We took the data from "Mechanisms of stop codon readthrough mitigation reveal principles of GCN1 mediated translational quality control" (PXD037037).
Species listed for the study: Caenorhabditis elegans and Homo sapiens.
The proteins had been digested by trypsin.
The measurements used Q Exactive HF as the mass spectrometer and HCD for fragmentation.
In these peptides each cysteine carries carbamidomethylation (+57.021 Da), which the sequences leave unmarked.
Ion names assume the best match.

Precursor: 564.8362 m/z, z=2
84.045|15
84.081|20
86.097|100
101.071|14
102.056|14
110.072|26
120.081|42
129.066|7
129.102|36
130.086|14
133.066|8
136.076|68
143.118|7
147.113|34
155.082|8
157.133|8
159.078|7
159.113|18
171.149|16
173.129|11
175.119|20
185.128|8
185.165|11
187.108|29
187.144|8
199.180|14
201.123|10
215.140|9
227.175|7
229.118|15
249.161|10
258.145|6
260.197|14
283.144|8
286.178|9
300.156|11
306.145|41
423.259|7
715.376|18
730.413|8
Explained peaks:
* 147.11 = y1+
* 730.41 = y7+
* 187.11 = b2+
* 286.18 = b3+
* 129.10 = y1-H2O+
* 130.09 = y1-NH3+
* 258.15 = y2-H2O+
* 300.16 = y6-H2O++
* 159.11 = a2+
* 84.05 = imm. E-H2O
* 84.08 = imm. K-NH3
* 86.10 = imm. L/I
* 101.07 = imm. Q
* 102.06 = imm. E
Possible sequences:
#1 SVVLLQGGVEK, probability 0.60
#2 none of these, probability 0.40